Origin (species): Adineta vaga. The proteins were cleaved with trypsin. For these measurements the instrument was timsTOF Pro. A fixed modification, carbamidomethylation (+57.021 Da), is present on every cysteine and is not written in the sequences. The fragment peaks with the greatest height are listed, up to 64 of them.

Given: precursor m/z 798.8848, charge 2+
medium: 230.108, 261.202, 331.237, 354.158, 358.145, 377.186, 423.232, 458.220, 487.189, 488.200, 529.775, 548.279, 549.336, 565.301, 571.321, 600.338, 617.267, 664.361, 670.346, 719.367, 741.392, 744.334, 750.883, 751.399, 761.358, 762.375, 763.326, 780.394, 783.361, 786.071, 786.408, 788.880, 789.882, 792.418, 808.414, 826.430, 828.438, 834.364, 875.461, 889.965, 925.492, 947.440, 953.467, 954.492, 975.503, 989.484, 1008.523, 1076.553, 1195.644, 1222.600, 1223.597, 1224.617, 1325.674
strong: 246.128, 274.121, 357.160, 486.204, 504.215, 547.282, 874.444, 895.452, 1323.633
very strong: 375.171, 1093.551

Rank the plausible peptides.
CLTEPTSGSDAFALK [99%]

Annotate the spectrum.
331.237 is y3, 549.336 is y5, 664.361 is y6, 751.399 is y7, 808.414 is y8, 895.452 is y9, 1093.551 is y11, 547.282 is y11(2+), 1222.600 is y12, 1323.633 is y13, 274.121 is b2, 375.171 is b3, 504.215 is b4, 357.160 is b3-H2O, 486.204 is b4-H2O, 246.128 is a2, 789.882 is precursor-H2O(2+)